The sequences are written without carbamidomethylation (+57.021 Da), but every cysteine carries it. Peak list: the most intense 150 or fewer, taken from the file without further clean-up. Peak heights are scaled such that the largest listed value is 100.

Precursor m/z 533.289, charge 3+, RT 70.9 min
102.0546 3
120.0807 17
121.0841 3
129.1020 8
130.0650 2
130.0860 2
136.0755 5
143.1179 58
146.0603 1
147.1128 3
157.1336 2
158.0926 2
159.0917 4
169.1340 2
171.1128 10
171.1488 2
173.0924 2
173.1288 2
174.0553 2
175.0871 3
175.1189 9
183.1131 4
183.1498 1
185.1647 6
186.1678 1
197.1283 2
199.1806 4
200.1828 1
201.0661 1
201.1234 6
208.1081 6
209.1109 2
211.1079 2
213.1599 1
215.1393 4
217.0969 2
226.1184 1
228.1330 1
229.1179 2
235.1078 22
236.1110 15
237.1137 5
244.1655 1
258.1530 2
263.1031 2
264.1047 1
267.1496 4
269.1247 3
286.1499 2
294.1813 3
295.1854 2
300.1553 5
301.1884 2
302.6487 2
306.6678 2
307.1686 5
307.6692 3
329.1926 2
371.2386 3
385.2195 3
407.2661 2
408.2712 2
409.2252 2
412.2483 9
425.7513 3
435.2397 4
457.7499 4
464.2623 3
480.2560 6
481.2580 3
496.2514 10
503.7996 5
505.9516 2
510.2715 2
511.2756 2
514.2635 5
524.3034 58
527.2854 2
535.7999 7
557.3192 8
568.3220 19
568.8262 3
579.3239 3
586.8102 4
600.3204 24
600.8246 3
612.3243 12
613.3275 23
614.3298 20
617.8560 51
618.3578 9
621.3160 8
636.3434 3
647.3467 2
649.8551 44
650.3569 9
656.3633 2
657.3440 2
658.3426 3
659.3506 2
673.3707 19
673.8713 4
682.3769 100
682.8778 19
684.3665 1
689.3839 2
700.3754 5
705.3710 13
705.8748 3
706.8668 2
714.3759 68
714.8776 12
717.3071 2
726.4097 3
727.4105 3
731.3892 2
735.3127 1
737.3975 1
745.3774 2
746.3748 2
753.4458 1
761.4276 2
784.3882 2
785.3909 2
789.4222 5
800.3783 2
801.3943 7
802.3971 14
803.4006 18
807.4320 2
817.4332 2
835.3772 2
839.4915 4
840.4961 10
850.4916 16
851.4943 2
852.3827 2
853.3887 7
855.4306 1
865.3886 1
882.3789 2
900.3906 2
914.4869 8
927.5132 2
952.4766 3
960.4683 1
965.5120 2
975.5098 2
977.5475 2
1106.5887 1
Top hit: GLEVERPPVWLM[Oxidation]R
Confidence: 99%
Modified residues: oxidation on M12
Explained intensity: 54%
Cleavages seen: 9 of 12
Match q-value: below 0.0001
Source protein: Uroporphyrinogen decarboxylase (KIW84_053866, A0A9D4WWA2)
Protein positions: 53-65
Precursor neutral mass: 1596.845 Da
Residues whose order the peaks leave open: G1-L2, P8-V9, L11-M12
Matched peaks: imm. E at 102.0546 | a2 at 143.1179 | y1-NH3 at 158.0926 | imm. W at 159.0917 | b2 at 171.1128 | y1 at 175.1189 | internal PPV at 294.1813 | b3 at 300.1553 | y4-NH3++ at 302.6487 | y3-CH4SO at 371.2386 | internal VER at 385.2195 | y6++ at 409.2252 | y7-CH4SO++ at 425.7513 | y3 at 435.2397 | y7++ at 457.7499 | internal ERPP at 480.2560 | internal ERPP isotope at 481.2580 | y8-CH4SO++ at 503.7996 | internal EVER at 514.2635 | precursor-H2O+++ at 527.2854 | y8++ at 535.7999 | y4-CH4SO at 557.3192 | y9-CH4SO++ at 568.3220 | y9-CH4SO++ isotope at 568.8262 | y9++ at 600.3204 | y9++ isotope at 600.8246 | y10-CH4SO++ at 617.8560 | y10-CH4SO++ isotope at 618.3578 | y4 at 621.3160 | y10++ at 649.8551 | y10++ isotope at 650.3569 | y11-CH4SO++ at 682.3769 | y11-CH4SO++ isotope at 682.8778 | b6 at 684.3665 | y11-H2O++ at 705.3710 | y11-H2O++ isotope at 705.8748 | y11++ at 714.3759 | y11++ isotope at 714.8776 | y6-CH4SO at 753.4458 | y6 at 817.4332 | y7-CH4SO at 850.4916 | y7-CH4SO isotope at 851.4943 | y7 at 914.4869 | b9 at 977.5475

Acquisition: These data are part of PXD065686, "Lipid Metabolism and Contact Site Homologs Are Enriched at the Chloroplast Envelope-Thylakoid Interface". Origin (species): Lathyrus oleraceus. Recorded for this sample: material: chloroplast membrane fraction; extract: sucrose gradient membrane fraction, in-gel tryptic digest. Proteolytic enzyme: trypsin. Analysis was carried out on Orbitrap Eclipse.